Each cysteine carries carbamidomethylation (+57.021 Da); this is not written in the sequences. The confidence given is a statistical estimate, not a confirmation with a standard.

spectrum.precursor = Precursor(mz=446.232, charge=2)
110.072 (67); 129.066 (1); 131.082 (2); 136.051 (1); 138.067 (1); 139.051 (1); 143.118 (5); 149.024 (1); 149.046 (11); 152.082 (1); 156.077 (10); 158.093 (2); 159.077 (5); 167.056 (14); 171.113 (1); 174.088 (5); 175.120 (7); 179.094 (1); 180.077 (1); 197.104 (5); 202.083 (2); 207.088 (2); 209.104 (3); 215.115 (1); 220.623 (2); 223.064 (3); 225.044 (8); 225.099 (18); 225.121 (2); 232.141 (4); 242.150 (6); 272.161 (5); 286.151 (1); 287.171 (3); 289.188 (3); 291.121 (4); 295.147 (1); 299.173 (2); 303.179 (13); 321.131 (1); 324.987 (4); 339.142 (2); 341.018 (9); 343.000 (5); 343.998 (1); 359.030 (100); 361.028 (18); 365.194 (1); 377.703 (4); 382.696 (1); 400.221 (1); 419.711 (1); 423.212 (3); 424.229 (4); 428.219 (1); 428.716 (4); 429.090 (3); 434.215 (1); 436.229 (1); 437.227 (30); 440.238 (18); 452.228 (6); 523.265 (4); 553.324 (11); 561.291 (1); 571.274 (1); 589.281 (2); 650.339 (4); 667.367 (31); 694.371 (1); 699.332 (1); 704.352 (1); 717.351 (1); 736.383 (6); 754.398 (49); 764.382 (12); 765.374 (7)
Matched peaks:
175.120	y1 +R
232.141	y2 +G
303.179	y3 +A
440.238	y4 +H
220.623	y4++
553.324	y5 +L
667.367	y6 +N
754.398	y7 +S
377.703	y7++
225.099	b2 +HS
339.142	b3 +N
452.228	b4 +L
589.281	b5 +H
295.147	b5++
717.351	b7 +AG
158.093	y1-NH3
215.115	y2-NH3
286.151	y3-NH3
423.212	y4-NH3
650.339	y6-NH3
736.383	y7-H2O
207.088	b2-H2O
321.131	b3-H2O
434.215	b4-H2O
571.274	b5-H2O
699.332	b7-H2O
197.104	a2
424.229	a4
561.291	a5
437.227	precursor-H2O++
129.066	int. AG
174.088	int. SN-CO
202.083	int. SN
209.104	int. HA
365.194	int. NLH
436.229	int. NLHA
110.072	immonium H
Peptide call: HSNLHAGR 99%
PTMs: none
Protein: Basic helix-loop-helix ARNT-like protein 2 (BMAL2, Q8WYA1)
Species: Homo sapiens
Residues the ladder does not order: none

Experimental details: Taxonomy: Homo sapiens. Precursors were fragmented using HCD.